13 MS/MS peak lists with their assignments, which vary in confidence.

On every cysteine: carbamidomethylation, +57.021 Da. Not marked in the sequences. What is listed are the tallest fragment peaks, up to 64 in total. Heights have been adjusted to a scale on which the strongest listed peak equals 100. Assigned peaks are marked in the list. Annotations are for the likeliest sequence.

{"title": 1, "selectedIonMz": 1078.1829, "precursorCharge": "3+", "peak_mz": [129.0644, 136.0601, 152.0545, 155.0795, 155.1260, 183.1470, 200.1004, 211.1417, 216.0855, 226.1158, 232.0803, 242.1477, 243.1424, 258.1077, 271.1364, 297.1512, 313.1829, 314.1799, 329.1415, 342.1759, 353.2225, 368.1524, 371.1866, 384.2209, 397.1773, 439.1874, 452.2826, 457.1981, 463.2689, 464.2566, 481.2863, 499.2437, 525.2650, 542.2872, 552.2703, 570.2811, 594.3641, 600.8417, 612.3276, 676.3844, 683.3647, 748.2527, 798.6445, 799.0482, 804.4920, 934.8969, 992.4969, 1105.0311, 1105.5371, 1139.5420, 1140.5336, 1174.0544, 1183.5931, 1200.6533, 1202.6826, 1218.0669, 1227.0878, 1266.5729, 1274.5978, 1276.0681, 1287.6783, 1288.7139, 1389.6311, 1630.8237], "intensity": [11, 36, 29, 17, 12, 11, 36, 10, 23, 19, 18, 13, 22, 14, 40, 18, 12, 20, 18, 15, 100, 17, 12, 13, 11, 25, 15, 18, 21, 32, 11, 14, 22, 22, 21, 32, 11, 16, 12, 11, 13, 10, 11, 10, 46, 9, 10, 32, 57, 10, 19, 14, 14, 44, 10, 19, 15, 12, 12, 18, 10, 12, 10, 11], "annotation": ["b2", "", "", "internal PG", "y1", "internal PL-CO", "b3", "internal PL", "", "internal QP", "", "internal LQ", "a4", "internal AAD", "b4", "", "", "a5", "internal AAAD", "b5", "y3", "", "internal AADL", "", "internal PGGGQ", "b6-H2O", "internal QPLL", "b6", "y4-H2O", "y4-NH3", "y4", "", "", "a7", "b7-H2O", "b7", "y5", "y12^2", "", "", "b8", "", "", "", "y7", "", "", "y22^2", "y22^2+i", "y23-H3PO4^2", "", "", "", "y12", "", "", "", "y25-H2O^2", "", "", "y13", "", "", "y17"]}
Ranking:
#1 GAAAADLLSSS[Phospho]PESQHGGTQSPGGGQPLLQPTK[Label:13C(6)15N(2)] (confidence 80%)
#2 GAAAADLLSS[Phospho]SPESQHGGTQSPGGGQPLLQPTK[Label:13C(6)15N(2)] (confidence 5%)
#3 GAAAADLLS[Phospho]SSPESQHGGTQSPGGGQPLLQPTK[Label:13C(6)15N(2)] (confidence 5%)
These differ only in where the modification sits.

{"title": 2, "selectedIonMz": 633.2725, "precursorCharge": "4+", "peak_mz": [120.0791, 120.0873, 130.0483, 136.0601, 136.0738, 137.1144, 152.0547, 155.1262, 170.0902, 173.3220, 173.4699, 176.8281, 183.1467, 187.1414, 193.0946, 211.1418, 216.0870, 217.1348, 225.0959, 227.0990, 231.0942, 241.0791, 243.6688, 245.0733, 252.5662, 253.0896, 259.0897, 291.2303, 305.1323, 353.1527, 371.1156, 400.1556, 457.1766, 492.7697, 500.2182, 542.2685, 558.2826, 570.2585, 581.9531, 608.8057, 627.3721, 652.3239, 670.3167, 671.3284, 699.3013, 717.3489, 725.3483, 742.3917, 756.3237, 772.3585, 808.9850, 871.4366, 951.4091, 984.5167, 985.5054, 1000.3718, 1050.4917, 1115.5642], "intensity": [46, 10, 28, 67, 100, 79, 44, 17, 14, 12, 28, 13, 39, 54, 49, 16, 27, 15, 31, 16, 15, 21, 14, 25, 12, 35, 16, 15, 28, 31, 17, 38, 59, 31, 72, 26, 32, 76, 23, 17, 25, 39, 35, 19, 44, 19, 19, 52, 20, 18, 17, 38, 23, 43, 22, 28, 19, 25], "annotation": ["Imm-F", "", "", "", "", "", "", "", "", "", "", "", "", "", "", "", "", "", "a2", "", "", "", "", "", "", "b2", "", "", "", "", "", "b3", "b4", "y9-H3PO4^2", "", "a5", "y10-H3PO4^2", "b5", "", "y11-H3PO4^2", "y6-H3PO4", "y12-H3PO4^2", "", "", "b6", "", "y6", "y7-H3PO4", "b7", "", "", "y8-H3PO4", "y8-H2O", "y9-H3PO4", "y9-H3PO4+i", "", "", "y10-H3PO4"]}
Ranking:
#1 DHFGLEGDEESTMLEDSVS[Phospho]PKK (confidence 70%)
#2 DHFGLEGDEESTMLEDS[Phospho]VSPKK (confidence 25%)
These differ only in where the modification sits.

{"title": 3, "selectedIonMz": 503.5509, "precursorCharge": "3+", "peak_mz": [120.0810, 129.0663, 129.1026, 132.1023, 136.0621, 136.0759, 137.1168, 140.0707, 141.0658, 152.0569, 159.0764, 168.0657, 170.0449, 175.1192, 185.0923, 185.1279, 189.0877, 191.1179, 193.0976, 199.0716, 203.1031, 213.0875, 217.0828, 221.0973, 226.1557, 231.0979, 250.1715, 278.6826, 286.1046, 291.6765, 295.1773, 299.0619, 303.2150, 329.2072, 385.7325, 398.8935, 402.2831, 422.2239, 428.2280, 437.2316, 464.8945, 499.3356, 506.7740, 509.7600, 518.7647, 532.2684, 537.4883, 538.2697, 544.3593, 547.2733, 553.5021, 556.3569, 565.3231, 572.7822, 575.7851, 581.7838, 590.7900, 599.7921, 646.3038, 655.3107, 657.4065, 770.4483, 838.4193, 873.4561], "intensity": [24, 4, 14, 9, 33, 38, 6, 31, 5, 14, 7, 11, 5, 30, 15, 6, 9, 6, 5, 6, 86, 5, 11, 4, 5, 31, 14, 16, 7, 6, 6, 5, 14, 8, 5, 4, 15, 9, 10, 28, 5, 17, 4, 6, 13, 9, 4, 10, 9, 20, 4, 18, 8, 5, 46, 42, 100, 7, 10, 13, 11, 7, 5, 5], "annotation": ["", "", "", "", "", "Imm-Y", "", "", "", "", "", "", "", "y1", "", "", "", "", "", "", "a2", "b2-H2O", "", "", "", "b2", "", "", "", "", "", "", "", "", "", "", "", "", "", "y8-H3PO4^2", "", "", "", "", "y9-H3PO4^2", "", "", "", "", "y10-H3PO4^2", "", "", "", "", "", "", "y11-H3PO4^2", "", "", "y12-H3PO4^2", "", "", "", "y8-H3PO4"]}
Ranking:
#1 TESGYGSES[Phospho]SLRR (confidence 35%)
#2 TESGYGSESS[Phospho]LRR (confidence 30%)
#3 TESGYGS[Phospho]ESSLRR (confidence 30%)
These differ only in where the modification sits.

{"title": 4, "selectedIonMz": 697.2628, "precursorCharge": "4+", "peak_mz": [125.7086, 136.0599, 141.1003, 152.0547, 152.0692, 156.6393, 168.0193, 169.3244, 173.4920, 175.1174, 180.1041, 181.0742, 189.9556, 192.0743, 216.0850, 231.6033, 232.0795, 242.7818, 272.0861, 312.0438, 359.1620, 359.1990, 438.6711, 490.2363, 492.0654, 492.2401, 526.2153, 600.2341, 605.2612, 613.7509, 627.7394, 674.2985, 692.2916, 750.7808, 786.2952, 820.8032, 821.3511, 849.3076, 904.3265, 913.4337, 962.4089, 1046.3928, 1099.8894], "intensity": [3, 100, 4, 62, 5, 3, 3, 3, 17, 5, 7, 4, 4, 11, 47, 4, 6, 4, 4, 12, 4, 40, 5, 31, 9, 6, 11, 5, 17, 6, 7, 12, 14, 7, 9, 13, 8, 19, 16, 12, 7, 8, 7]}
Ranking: not identified

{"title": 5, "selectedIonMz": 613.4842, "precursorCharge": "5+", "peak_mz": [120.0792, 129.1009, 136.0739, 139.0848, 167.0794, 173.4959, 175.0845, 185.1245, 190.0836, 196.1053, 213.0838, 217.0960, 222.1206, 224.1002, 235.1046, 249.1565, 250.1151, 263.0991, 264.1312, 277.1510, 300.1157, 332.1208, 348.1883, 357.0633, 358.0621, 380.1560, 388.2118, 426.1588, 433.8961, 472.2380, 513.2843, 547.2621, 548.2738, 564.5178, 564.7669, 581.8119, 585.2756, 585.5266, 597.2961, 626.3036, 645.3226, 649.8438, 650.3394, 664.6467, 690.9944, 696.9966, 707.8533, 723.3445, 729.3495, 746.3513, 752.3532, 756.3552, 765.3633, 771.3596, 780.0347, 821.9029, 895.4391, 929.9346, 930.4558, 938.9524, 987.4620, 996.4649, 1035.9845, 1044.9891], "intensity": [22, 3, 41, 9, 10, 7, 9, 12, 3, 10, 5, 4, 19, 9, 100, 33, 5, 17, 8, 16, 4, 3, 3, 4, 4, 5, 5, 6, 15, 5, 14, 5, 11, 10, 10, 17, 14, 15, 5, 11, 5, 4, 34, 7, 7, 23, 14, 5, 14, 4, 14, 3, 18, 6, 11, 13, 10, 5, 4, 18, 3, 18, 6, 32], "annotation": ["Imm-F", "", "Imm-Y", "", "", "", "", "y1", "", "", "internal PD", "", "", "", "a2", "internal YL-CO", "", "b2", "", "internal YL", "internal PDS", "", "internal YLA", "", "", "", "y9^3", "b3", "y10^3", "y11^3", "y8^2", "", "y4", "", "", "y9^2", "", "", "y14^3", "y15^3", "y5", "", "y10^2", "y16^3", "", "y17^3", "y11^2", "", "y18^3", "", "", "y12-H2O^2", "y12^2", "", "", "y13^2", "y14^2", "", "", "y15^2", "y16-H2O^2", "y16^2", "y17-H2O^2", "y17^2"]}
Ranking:
#1 DFYLATS[Phospho]PPDSFLDDHHLTR[Label:13C(6)15N(4)]PHPER[Label:13C(6)15N(4)] (confidence 90%)
#2 DFYLAT[Phospho]SPPDSFLDDHHLTR[Label:13C(6)15N(4)]PHPER[Label:13C(6)15N(4)] (confidence 10%)
These differ only in where the modification sits.

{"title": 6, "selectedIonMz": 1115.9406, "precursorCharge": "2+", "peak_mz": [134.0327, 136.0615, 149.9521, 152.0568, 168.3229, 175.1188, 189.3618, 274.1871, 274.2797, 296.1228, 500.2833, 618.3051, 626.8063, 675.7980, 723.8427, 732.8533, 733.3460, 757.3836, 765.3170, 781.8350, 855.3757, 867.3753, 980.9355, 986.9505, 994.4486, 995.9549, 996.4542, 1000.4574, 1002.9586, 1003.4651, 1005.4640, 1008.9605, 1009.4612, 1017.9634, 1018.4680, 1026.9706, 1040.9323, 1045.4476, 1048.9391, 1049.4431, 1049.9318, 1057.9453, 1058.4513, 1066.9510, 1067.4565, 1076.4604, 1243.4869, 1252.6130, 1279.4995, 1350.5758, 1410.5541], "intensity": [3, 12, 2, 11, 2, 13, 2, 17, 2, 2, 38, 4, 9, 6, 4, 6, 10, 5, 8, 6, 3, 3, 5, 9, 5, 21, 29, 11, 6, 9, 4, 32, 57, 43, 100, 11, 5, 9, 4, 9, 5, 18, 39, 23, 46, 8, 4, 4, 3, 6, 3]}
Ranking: unassigned

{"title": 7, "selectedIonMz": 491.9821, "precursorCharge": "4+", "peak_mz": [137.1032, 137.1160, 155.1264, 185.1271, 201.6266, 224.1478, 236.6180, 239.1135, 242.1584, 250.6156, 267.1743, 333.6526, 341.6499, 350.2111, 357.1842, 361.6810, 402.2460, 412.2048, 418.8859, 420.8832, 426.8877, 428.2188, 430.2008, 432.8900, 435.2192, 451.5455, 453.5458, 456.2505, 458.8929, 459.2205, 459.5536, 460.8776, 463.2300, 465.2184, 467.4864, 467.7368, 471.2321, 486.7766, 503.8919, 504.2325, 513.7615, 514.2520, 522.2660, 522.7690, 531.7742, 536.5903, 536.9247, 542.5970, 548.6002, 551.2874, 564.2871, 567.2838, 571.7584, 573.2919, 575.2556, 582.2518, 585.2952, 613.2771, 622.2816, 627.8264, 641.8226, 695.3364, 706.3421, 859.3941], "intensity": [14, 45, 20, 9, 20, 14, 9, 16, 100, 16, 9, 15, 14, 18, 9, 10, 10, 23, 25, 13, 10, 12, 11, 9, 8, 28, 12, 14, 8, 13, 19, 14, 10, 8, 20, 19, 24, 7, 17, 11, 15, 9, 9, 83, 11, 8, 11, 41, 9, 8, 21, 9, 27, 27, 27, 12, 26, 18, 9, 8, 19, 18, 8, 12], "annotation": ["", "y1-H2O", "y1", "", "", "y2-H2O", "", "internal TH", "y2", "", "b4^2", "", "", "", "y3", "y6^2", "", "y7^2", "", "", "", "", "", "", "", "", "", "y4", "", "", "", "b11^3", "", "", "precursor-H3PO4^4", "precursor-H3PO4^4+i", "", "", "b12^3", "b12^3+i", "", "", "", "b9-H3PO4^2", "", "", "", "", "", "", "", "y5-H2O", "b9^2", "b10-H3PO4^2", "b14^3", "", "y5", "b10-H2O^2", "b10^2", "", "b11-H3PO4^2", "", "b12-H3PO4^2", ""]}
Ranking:
#1 ISR[Label:13C(6)15N(4)]R[Label:13C(6)15N(4)]PS[Phospho]TEDTHEVDSK[Label:13C(6)15N(2)] (confidence 70%)
#2 IS[Phospho]R[Label:13C(6)15N(4)]R[Label:13C(6)15N(4)]PSTEDTHEVDSK[Label:13C(6)15N(2)] (confidence 20%)
#3 ISR[Label:13C(6)15N(4)]R[Label:13C(6)15N(4)]PST[Phospho]EDTHEVDSK[Label:13C(6)15N(2)] (confidence 5%)
These differ only in where the modification sits.

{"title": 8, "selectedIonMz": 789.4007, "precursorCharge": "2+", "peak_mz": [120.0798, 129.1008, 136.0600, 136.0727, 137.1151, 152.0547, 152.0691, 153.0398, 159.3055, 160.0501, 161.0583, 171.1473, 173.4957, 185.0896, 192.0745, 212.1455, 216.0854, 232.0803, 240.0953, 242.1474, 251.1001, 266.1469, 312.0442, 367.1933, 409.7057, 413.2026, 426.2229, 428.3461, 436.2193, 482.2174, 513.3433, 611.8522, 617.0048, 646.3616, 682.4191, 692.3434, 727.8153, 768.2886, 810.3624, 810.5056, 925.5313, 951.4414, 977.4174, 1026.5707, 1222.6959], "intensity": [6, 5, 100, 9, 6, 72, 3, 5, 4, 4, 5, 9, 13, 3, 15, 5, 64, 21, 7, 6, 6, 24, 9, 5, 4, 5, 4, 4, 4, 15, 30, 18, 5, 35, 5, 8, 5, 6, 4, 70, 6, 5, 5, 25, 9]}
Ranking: unknown

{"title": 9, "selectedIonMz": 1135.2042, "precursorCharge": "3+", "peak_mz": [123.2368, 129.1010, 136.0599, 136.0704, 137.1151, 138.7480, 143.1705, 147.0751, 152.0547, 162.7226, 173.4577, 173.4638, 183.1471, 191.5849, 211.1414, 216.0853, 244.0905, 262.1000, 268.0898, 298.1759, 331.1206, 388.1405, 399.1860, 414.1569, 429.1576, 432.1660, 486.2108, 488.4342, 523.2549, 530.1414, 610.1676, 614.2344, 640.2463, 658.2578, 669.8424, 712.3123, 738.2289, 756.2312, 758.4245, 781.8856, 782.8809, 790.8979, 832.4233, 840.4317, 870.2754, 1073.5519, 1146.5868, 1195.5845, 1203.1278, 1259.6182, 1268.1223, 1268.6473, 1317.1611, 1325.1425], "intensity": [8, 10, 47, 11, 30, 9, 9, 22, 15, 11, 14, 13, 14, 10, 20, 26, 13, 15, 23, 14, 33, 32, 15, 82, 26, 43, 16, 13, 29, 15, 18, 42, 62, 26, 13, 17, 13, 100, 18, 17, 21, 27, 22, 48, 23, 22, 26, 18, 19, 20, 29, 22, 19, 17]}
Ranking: unknown

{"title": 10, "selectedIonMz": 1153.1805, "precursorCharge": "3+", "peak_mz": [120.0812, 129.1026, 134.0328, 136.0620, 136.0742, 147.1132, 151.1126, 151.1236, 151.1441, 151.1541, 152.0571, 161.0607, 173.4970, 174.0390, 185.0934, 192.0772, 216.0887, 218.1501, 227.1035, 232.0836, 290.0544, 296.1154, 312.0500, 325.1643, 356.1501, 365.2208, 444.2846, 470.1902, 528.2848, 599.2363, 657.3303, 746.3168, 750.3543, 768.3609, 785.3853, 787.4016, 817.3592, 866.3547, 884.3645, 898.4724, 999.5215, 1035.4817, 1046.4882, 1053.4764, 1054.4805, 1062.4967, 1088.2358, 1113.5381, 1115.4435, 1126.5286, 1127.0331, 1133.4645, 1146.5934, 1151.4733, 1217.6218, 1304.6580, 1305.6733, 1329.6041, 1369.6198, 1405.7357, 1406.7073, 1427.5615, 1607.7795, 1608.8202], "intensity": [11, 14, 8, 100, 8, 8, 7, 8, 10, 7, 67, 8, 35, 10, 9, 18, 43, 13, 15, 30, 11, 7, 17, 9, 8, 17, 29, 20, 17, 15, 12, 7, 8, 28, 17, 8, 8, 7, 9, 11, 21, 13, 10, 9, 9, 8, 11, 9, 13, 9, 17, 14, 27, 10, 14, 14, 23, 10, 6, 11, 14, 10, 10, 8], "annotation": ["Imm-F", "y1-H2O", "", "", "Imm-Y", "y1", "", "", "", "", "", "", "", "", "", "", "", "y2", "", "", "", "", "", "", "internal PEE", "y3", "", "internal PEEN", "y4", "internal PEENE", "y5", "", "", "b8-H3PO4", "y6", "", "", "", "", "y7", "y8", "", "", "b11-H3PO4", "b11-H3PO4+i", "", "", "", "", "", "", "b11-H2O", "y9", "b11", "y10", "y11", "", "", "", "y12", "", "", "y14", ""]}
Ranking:
#1 KTPEGDAS[Phospho]PSTPEENETTTTSAFTIQEYFAK (confidence 65%)
#2 KT[Phospho]PEGDASPSTPEENETTTTSAFTIQEYFAK (confidence 30%)
These differ only in where the modification sits.

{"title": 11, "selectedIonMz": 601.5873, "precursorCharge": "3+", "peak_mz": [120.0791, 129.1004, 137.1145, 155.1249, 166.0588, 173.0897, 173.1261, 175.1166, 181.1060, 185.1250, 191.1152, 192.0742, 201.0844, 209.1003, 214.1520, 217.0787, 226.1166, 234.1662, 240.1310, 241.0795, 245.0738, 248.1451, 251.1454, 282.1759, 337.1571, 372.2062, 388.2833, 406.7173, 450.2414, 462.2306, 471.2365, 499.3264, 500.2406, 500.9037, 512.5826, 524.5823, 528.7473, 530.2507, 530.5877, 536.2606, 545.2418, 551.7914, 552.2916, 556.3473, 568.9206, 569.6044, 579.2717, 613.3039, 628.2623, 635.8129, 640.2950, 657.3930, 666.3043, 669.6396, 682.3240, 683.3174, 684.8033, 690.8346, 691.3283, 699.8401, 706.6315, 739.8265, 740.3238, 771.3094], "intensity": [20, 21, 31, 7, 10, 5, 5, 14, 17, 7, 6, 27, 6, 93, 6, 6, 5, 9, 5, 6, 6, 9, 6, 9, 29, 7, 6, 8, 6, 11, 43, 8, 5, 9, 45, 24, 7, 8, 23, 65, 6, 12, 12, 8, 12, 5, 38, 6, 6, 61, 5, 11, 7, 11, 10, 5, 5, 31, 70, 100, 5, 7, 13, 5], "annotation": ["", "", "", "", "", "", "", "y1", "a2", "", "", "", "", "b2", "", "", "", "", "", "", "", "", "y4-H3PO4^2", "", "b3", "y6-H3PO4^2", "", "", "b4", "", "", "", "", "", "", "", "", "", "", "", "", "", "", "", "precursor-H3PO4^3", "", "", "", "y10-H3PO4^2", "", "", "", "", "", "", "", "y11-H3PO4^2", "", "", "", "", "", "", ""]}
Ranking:
#1 AHQITDES[Phospho]LES[Phospho]TRR (confidence 70%)
#2 AHQITDES[Phospho]LEST[Phospho]RR (confidence 20%)
#3 AHQIT[Phospho]DESLES[Phospho]TRR (confidence 5%)
These differ only in where the modification sits.

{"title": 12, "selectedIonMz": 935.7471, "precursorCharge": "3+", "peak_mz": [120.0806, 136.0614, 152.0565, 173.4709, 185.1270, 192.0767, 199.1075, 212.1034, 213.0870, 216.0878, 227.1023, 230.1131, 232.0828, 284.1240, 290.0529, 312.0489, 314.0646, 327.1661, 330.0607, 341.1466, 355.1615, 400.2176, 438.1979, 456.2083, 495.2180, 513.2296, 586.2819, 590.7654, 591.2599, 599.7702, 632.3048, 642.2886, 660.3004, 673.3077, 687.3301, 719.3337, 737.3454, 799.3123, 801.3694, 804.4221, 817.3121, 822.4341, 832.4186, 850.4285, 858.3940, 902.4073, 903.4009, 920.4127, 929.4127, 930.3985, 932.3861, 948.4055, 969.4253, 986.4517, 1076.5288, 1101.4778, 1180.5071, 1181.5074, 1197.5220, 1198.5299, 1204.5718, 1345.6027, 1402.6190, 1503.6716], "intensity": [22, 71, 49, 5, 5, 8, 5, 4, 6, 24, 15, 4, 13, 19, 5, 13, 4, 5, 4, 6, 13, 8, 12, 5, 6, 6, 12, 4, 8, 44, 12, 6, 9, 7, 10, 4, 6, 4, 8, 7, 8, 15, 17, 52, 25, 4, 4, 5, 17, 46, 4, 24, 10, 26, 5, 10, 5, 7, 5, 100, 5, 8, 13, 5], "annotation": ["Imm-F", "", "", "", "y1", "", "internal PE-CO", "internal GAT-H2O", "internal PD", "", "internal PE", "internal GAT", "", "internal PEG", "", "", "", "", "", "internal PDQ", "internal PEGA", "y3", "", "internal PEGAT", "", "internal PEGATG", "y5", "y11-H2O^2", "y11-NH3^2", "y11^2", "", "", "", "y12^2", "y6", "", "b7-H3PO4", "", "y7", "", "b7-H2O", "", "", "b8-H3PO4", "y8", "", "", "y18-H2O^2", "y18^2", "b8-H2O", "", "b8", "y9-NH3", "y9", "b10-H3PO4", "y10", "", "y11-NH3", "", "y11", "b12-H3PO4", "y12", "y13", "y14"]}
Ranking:
#1 EDS[Phospho]R[Label:13C(6)15N(4)]GSLIPEGATGFPDQGNTGENTR[Label:13C(6)15N(4)] (confidence 55%)
#2 EDSR[Label:13C(6)15N(4)]GS[Phospho]LIPEGATGFPDQGNTGENTR[Label:13C(6)15N(4)] (confidence 45%)
These differ only in where the modification sits.

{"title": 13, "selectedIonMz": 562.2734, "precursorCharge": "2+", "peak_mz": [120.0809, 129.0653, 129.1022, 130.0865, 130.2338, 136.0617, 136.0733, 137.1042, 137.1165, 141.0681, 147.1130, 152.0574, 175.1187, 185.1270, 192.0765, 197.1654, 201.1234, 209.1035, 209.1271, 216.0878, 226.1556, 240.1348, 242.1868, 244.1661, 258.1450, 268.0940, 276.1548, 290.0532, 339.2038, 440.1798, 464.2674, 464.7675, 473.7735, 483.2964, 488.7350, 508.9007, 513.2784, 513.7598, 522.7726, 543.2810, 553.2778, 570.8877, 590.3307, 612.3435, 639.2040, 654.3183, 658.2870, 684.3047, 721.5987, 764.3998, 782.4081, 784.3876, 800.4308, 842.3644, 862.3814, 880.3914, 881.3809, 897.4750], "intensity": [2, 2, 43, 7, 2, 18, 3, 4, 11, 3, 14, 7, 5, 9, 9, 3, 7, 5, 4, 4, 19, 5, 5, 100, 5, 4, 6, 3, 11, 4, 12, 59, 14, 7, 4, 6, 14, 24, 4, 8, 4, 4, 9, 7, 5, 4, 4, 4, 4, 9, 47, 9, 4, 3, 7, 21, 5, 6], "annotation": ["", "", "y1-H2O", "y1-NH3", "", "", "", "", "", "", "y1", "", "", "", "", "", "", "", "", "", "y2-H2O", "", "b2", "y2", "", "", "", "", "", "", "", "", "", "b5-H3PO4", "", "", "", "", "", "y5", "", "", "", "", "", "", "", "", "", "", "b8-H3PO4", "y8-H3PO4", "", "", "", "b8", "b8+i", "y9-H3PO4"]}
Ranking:
#1 KLTAS[Phospho]PSDPK (confidence 85%)
#2 KLT[Phospho]ASPSDPK (confidence 15%)
These differ only in where the modification sits.

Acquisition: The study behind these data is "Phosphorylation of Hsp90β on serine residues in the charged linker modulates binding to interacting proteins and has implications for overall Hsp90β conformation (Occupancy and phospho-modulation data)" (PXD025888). This one is from Homo sapiens. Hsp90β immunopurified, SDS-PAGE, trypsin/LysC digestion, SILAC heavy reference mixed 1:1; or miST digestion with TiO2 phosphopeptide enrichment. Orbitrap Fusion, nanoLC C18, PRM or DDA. The measurements were made on Orbitrap Fusion.